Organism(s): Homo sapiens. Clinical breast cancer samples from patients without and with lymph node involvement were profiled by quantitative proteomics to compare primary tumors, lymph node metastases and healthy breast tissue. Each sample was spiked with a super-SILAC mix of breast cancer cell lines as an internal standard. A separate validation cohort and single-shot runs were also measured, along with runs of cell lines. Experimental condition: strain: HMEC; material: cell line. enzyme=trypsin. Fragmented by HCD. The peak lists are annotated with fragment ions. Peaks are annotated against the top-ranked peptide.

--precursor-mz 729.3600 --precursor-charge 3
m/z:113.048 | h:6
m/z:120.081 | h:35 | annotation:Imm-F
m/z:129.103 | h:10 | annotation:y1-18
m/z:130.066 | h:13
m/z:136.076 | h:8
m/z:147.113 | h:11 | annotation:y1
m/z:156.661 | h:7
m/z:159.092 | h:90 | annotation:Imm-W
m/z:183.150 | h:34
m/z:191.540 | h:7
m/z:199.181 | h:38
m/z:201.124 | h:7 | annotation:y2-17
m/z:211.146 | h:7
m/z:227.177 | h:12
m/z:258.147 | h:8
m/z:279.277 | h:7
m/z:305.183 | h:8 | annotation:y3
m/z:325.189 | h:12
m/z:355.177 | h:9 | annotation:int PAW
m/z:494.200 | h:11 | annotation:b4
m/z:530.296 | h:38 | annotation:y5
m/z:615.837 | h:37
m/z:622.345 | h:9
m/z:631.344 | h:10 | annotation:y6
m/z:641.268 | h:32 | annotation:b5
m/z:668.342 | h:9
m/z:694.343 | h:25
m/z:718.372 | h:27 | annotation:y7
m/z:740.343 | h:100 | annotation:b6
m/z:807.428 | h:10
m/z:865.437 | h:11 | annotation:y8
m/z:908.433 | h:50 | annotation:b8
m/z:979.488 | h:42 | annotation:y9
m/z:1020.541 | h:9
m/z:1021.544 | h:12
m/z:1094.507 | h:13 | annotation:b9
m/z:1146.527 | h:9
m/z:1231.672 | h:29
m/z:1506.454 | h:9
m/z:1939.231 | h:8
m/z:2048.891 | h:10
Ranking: {"[Acetyl]-AQHDFVPAWLNFSTPQSAK": "99%"}
Molecular formula: C101H144N26O29
Matched intensity: 60%
Cleavages seen: 12 of 18
Source protein: Vasculin-like protein 1 (GPBP1L1, Q9HC44)
Position in protein: 2-20
Species: Homo sapiens
Precursor neutral mass: 2185.058 Da
Residues the ladder does not order: A1-D4, P7-A8, P15-Q16, S17-A18